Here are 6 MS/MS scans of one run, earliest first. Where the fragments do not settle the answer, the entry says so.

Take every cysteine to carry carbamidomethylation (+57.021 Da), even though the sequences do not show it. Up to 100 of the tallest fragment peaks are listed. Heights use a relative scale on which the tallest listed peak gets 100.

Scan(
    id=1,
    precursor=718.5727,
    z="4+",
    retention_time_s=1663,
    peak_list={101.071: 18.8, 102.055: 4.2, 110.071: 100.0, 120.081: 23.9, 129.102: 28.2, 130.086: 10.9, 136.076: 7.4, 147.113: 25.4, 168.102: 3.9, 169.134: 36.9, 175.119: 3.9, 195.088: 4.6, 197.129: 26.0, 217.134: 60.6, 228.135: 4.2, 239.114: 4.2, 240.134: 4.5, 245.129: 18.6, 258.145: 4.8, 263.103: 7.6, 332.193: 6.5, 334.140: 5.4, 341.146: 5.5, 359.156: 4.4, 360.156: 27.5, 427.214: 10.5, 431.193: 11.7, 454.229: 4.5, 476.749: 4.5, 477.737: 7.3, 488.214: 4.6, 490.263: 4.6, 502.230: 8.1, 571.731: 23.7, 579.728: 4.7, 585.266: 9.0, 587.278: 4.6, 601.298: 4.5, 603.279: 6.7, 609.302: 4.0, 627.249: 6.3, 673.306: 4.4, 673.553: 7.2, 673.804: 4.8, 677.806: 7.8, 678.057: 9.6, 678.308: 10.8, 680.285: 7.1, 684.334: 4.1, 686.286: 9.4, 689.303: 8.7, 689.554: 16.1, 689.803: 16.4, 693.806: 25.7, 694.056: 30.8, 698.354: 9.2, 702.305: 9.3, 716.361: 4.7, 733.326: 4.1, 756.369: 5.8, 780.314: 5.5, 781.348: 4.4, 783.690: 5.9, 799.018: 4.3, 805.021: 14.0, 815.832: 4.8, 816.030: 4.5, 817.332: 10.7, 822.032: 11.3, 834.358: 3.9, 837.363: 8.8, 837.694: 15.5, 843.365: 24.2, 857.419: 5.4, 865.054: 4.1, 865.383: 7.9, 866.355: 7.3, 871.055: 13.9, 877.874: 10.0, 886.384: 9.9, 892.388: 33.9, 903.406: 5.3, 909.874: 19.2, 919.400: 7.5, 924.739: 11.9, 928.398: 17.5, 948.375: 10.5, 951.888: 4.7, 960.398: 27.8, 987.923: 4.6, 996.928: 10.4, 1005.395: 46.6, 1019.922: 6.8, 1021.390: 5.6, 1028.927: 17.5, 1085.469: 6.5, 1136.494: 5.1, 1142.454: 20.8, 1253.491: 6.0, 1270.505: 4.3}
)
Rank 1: VPFDAATLHTSTAM(ox)AAQHGMDDD(-h2o)GTGQK
Confidence: 70%
Close rivals: VPFDAATLHTSTAM(ox)AAQHGMDD(-h2o)DGTGQK [10%]
Taxon: Mus musculus
Interpreted peaks (best match):
147.113	y_1
332.193	y_3
490.263	y_5
587.278	y_6
702.305	y_7
817.332	y_8
948.375	y_9
1005.395	y_10
1142.454	y_11
571.731	y_11²⁺
1270.505	y_12
780.314	y_15²⁺
815.832	y_16²⁺
866.355	y_17²⁺
909.874	y_18²⁺
960.398	y_19²⁺
1028.927	y_20²⁺
686.286	y_20³⁺
781.348	y_23³⁺
805.021	y_24³⁺
843.365	y_25³⁺
892.388	y_26³⁺
924.739	y_27³⁺
693.806	y_27⁴⁺
197.129	b_2
601.298	b_6
476.749	b_9²⁺
129.102	y_1-H2O
130.086	y_1-NH3
258.145	y_2-NH3
1253.491	y_12-NH3
627.249	y_12-NH3²⁺
834.358	y_17-CH4SO²⁺
877.874	y_18-CH4SO²⁺
928.398	y_19-CH4SO²⁺
951.888	y_19-NH3²⁺
996.928	y_20-CH4SO²⁺
1019.922	y_20-H2O²⁺
684.334	b_7-H2O
169.134	a_2
195.088	int HG
217.134	int PF-CO
239.114	int HT
245.129	int PF
263.103	int FD
334.140	int FDA
359.156	int DAAT
360.156	int PFD
431.193	int PFDA
502.230	int PFDAA
603.279	int PFDAAT
101.071	immonium Q
110.071	immonium H
120.081	immonium F
694.056	y_27⁴⁺ isotope

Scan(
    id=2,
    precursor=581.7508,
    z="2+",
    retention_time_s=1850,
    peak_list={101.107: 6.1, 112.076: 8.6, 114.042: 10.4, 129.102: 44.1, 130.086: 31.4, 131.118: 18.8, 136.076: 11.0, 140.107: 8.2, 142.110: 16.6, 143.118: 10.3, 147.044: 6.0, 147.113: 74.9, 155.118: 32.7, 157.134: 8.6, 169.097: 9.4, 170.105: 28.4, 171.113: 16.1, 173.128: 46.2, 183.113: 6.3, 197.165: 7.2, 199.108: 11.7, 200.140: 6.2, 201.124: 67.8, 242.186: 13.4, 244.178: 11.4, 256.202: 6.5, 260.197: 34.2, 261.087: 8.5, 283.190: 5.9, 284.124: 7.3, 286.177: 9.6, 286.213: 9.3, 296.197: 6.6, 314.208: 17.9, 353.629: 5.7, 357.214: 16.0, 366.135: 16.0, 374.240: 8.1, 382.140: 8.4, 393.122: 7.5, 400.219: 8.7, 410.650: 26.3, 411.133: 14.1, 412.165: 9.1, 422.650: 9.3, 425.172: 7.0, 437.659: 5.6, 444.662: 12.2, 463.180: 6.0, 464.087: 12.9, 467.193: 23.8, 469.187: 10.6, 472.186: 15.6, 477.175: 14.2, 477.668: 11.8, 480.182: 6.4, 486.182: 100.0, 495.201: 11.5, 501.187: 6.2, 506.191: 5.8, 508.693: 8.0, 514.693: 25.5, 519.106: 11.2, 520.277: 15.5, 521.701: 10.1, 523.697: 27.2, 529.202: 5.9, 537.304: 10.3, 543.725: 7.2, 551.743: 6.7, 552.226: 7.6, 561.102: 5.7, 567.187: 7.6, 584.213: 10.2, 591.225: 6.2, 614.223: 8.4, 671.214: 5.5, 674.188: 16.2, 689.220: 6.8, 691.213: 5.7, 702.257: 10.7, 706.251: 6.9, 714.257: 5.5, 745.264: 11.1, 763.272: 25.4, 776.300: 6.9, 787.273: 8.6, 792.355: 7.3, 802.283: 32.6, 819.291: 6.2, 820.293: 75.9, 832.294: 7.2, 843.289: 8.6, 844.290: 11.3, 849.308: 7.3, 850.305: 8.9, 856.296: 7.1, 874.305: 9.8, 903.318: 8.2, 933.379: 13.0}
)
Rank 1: LSISGDYNLK with an iron(III) ion in place of three protons (+52.911 Da) (unlocalised)
Confidence: 90%
Taxon: Mus musculus
Interpreted peaks:
147.113	y_1
260.197	y_2
374.240	y_3
537.304	y_4
201.124	b_2
314.208	b_3
129.102	y_1-H2O
130.086	y_1-NH3
242.186	y_2-H2O
357.214	y_3-NH3
520.277	y_4-NH3
183.113	b_2-H2O
296.197	b_3-H2O
173.128	a_2
286.213	a_3
101.107	immonium K
136.076	immonium Y

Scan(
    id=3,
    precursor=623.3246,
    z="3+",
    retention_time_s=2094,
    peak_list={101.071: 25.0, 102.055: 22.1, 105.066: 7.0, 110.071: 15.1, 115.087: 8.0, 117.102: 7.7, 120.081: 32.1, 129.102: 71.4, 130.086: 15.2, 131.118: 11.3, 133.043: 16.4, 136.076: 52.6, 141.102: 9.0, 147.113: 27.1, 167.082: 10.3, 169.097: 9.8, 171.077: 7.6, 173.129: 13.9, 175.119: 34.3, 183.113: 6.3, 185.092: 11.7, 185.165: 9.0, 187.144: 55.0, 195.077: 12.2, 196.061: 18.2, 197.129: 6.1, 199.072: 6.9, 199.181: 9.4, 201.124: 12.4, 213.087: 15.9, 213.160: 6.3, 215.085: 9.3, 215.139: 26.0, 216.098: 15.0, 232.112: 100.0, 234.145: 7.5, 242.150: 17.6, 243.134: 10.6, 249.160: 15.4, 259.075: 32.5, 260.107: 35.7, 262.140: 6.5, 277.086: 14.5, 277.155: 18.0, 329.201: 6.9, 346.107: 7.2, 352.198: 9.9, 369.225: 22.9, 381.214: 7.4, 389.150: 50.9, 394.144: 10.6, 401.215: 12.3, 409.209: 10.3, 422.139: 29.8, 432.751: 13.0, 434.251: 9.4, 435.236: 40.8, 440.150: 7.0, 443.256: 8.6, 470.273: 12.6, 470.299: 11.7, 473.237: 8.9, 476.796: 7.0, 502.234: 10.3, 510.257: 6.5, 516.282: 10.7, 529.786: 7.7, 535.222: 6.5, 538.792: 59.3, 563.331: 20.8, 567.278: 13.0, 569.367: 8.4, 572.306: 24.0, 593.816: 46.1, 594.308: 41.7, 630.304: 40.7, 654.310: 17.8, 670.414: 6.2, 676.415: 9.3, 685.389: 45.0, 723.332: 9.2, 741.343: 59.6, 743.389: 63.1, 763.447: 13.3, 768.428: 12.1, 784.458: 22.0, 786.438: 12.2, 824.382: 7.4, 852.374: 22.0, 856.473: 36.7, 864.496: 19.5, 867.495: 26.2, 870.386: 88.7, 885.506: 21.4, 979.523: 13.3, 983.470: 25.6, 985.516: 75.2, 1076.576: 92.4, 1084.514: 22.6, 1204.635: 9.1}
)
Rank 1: SQKEVLVTIESSGTFS(fo)K
Confidence: 65%
Close rivals: SQKEVLVTIESSGT(fo)FSK [25%]
Taxon: Mus musculus
Interpreted peaks (best match):
147.113	y_1
262.140	y_2
409.209	y_3
510.257	y_4
567.278	y_5
654.310	y_6
741.343	y_7
870.386	y_8
983.470	y_9
1084.514	y_10
216.098	b_2
473.237	b_4
572.306	b_5
685.389	b_6
784.458	b_7
885.506	b_8
443.256	b_8²⁺
129.102	y_1-H2O
130.086	y_1-NH3
723.332	y_7-H2O
852.374	y_8-H2O
199.072	b_2-NH3
867.495	b_8-H2O
434.251	b_8-H2O²⁺
470.299	int KEVL
101.071	immonium Q
102.055	immonium E
120.081	immonium F

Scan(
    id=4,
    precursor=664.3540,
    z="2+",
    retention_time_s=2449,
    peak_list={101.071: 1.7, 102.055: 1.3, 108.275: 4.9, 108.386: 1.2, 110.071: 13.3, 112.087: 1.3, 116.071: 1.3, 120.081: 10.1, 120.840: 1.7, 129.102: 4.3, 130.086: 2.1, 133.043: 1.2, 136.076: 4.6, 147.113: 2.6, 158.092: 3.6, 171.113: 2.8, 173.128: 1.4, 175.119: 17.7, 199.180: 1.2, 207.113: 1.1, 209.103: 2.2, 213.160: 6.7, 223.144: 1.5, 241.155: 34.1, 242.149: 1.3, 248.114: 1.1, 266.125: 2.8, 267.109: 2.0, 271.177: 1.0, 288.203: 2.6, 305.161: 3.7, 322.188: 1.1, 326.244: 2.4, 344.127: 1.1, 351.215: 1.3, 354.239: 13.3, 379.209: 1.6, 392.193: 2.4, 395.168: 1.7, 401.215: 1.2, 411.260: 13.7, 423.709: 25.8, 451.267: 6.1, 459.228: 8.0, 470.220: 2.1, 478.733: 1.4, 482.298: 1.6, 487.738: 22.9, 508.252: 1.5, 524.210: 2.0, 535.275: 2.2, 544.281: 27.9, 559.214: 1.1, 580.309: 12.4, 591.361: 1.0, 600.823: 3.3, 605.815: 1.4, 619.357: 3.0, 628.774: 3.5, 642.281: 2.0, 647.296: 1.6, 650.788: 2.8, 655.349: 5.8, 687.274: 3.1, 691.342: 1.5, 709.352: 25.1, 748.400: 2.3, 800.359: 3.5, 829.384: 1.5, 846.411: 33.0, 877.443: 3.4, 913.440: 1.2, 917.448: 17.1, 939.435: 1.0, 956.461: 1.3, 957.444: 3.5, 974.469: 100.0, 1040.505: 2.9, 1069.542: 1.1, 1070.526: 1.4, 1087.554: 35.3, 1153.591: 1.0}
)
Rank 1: (fo)-VILGAHEEYIR
Confidence: 85%
PTMs: formylation on the N-terminus | Explained intensity: 87% | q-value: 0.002 | Taxon: Mus musculus
Interpreted peaks:
175.119	y_1
288.203	y_2
451.267	y_3
580.309	y_4
709.352	y_5
846.411	y_6
423.709	y_6²⁺
917.448	y_7
459.228	y_7²⁺
974.469	y_8
487.738	y_8²⁺
1087.554	y_9
544.281	y_9²⁺
600.823	y_10²⁺
241.155	b_2
354.239	b_3
411.260	b_4
482.298	b_5
619.357	b_6
748.400	b_7
877.443	b_8
1040.505	b_9
1153.591	b_10
158.092	y_1-NH3
271.177	y_2-NH3
691.342	y_5-H2O
829.384	y_6-NH3
956.461	y_8-H2O
957.444	y_8-NH3
478.733	y_8-H2O²⁺
1069.542	y_9-H2O
1070.526	y_9-NH3
535.275	y_9-H2O²⁺
223.144	b_2-H2O
213.160	a_2
326.244	a_3
591.361	a_6
655.349	prec-H2O²⁺
171.113	int LG
209.103	int AH
242.149	int LGA
266.125	int GAH
267.109	int HE
379.209	int LGAH
395.168	int GAHE
559.214	int HEEY
102.055	immonium E
110.071	immonium H
112.087	immonium R-NH3
136.076	immonium Y

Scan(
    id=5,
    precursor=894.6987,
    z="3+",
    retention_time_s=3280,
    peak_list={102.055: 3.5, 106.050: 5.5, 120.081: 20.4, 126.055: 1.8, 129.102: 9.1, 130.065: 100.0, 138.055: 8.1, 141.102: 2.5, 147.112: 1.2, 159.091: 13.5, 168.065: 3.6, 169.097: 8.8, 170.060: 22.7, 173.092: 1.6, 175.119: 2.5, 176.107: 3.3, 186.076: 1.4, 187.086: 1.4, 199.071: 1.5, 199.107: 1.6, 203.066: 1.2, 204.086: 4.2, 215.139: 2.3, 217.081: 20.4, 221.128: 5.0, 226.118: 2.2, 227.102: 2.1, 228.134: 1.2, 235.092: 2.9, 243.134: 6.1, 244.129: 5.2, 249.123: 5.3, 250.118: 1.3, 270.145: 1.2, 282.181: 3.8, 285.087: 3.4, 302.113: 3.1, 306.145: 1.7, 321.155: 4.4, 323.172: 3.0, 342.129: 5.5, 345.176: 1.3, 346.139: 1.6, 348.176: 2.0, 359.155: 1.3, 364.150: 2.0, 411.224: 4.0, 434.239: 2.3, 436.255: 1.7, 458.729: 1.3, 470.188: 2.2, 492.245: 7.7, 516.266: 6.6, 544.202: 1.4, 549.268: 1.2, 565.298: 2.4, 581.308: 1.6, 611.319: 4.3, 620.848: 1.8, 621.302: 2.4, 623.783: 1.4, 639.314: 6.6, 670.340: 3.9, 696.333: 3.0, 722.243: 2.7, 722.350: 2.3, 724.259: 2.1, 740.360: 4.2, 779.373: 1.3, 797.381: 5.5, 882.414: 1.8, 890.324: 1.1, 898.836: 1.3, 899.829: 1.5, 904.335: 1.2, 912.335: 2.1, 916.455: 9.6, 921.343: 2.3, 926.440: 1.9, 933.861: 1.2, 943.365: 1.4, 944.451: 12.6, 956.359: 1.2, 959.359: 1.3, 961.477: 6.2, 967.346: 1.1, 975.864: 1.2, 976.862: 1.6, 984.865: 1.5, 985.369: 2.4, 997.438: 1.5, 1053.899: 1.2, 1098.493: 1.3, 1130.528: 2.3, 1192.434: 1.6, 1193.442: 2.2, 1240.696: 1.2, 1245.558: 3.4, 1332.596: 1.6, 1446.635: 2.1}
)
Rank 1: FTDKFTGFWDSNPEDQPTPAIES with an iron(III) ion in place of three protons (+52.911 Da) (unlocalised)
Confidence: 90%
Taxon: Mus musculus
Interpreted peaks:
106.050	y_1
235.092	y_2
348.176	y_3
516.266	y_5
249.123	b_2
364.150	b_3
492.245	b_4
639.314	b_5
740.360	b_6
797.381	b_7
944.451	b_8
1130.528	b_9
1245.558	b_10
1332.596	b_11
1446.635	b_12
984.865	b_16²⁺
217.081	y_2-H2O
346.139	b_3-H2O
621.302	b_5-H2O
722.350	b_6-H2O
779.373	b_7-H2O
926.440	b_8-H2O
975.864	b_16-H2O²⁺
221.128	a_2
611.319	a_5
916.455	a_8
270.145	int TPA
282.181	int PAI
306.145	int FTG
345.176	int TDK
411.224	int PAIE
434.239	int KFTG
102.055	immonium E
120.081	immonium F
159.091	immonium W
985.369	b_16²⁺ isotope

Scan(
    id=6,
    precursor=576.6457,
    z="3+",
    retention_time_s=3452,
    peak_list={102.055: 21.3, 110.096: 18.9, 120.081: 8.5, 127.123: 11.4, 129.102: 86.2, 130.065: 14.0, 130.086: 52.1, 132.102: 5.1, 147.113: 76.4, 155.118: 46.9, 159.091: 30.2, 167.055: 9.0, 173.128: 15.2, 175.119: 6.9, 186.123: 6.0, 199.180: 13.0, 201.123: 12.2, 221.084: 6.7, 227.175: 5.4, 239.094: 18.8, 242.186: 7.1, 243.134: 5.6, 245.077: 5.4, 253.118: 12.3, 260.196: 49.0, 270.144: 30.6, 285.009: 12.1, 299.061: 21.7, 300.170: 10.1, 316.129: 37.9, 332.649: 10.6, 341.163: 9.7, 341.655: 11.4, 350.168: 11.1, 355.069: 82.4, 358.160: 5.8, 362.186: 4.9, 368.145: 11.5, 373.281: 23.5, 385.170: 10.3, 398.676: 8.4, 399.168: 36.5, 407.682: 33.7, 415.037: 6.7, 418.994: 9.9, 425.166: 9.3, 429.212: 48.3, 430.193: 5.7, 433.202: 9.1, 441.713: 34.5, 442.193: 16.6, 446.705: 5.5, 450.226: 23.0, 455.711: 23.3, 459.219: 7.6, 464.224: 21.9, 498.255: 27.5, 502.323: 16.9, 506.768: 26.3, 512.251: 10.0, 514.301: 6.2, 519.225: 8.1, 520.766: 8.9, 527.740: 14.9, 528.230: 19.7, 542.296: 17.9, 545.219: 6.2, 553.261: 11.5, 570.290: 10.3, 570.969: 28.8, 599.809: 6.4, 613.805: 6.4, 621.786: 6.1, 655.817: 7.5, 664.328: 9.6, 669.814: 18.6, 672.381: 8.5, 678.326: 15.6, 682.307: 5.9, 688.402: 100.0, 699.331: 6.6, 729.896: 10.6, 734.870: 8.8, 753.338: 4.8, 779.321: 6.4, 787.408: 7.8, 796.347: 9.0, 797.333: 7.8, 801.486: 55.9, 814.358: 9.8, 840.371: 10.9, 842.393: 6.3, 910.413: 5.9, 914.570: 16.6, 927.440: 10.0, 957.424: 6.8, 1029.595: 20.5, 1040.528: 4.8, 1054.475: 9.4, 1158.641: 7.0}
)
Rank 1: (fo)-KNNGKEDLIWEILK
Confidence: 90%
PTMs: formylation on the N-terminus | Explained intensity: 62% | Taxon: Mus musculus
Interpreted peaks:
147.113	y_1
260.196	y_2
373.281	y_3
502.323	y_4
688.402	y_5
801.486	y_6
914.570	y_7
1029.595	y_8
1158.641	y_9
672.381	y_11²⁺
442.193	b_4
570.290	b_5
699.331	b_6
350.168	b_6²⁺
814.358	b_7
407.682	b_7²⁺
927.440	b_8
464.224	b_8²⁺
1040.528	b_9
520.766	b_9²⁺
613.805	b_10²⁺
678.326	b_11²⁺
734.870	b_12²⁺
130.086	y_1-NH3
242.186	y_2-H2O
425.166	b_4-NH3
553.261	b_5-NH3
682.307	b_6-NH3
341.163	b_6-H2O²⁺
341.655	b_6-NH3²⁺
796.347	b_7-H2O
797.333	b_7-NH3
398.676	b_7-H2O²⁺
399.168	b_7-NH3²⁺
910.413	b_8-NH3
455.711	b_8-NH3²⁺
512.251	b_9-NH3²⁺
669.814	b_11-NH3²⁺
129.102	a_1
542.296	a_5
570.969	prec-NH3³⁺
186.123	int GK
199.180	int LI-CO
227.175	int LI
243.134	int EI
245.077	int ED
300.170	int IW
316.129	int WE
358.160	int EDL
429.212	int IWE
430.193	int GKED
102.055	immonium E
159.091	immonium W

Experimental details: The analysed material came from Mus musculus. Aged female mice were fed a high-fat diet with angiotensin II infusion to model HFpEF, then treated with semaglutide, vehicle or pair feeding, and compared with chow controls. Left ventricle and plasma proteomes were measured. The sample: material: blood plasma. Digested with trypsin. The method of fragmentation was HCD.